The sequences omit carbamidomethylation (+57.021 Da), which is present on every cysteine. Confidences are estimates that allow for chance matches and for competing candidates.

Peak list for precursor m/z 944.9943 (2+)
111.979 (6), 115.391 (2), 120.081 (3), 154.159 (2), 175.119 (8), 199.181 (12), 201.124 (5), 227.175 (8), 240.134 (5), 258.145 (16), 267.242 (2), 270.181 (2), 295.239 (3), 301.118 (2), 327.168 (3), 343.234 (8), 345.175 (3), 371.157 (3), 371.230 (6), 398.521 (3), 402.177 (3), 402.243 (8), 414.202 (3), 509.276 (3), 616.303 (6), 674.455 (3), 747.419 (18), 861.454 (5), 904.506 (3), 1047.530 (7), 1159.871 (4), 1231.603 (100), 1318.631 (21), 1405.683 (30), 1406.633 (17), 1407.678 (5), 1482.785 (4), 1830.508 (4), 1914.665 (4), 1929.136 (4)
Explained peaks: 175.119 [y1+], 402.243 [y4+], 747.419 [y7+], 861.454 [y8+], 1047.530 [y10+], 1231.603 [y12+], 616.303 [y12++], 1318.631 [y13+], 1405.683 [y14+], 227.175 [b2+], 371.230 [b4+], 199.181 [a2+], 343.234 [a4+], 201.124 [internal LS], 240.134 [internal LSG-H2O], 258.145 [internal LSG], 345.175 [internal SGLS], 371.157 [internal PSGE], 120.081 [Imm-F]
Sequence: ILSGLSSPSGENPFTGGIR (confident, 99%)
Mods: none | Molecular formula: C82H133N23O28 | Theoretical neutral mass: 1887.9690 Da | Matched intensity: 77% | Backbone bonds with an ion: 10 of 18 | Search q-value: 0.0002 | From protein: DNA ligase (ligA, S5ZVM5) | Observed mass: 1887.974 Da | Order taken from the database: S3-G4, P8-S9, G10-E11, P13-T15, G16-I18

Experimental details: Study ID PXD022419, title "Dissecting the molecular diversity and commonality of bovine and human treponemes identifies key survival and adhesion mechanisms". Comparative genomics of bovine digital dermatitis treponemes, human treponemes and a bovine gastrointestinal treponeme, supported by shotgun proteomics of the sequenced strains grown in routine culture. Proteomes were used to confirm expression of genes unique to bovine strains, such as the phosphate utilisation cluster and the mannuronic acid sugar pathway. The sample: organism: Treponema pedis; material: cell pellet. Digested with trypsin. The instrument in this experiment was Q Exactive.